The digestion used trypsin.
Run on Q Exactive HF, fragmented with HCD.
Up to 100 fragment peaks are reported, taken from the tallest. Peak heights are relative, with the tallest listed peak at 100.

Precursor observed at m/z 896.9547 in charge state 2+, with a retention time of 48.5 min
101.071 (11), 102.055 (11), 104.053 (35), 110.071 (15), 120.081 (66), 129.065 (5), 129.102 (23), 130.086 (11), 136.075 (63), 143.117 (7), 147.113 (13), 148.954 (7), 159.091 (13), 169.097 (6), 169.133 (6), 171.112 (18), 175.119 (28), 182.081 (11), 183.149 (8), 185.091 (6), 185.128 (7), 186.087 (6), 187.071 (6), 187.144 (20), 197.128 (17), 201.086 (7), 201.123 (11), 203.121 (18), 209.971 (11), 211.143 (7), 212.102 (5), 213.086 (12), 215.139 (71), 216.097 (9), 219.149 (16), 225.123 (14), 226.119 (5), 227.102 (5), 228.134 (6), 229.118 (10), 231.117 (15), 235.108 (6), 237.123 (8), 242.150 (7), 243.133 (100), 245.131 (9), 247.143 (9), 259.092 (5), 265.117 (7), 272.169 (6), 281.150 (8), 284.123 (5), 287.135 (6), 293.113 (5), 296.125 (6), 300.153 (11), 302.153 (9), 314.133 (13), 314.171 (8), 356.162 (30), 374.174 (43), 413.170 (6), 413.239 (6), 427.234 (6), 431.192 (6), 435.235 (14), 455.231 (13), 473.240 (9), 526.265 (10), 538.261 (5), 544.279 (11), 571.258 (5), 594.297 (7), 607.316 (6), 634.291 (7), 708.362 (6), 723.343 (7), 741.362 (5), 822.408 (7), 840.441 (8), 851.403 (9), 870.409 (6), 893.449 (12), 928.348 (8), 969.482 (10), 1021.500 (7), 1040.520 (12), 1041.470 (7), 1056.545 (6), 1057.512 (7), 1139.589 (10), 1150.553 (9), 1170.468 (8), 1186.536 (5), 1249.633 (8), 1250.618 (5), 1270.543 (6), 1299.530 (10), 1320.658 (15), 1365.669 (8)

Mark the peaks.
243.133  b(2)
215.139  a(2)
120.081  immonium F
136.075  immonium Y
374.174  b(3)
104.053  immonium M
356.162  b(3)-18
203.121  internal MV-28
171.112  internal VA
219.149  internal FV-28
110.071  immonium H
231.117  internal MV
1320.658  y(12)
225.123  b(2)-18
455.231  b(4)-18
300.153  internal AVE
201.123  internal VE-28
182.081  y(1)
544.279  b(5)
101.071  immonium Q
102.055  a(1)
229.118  internal VE
526.265  b(5)-18
245.131  internal LM
302.153  internal MVA
851.403  y(7)
247.143  internal FV
1150.553  y(10)
473.240  b(4)
281.150  y(2)
1365.669  b(13)
1249.633  y(11)
143.117  internal VA-28
1021.500  y(9)
186.087  internal GQ
187.071  internal EG
287.135  internal TGQ
538.261  y(4)-18

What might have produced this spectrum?
ELMVAVEGLHTGQFVY (confidence 99%)

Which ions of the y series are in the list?
y1, y2, y7, y9, y10, y11 and y12.

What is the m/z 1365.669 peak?
That peak, m/z 1365.669, is b(13): the first 13 residues (ELMVAVEGLHTGQ), charge 1+.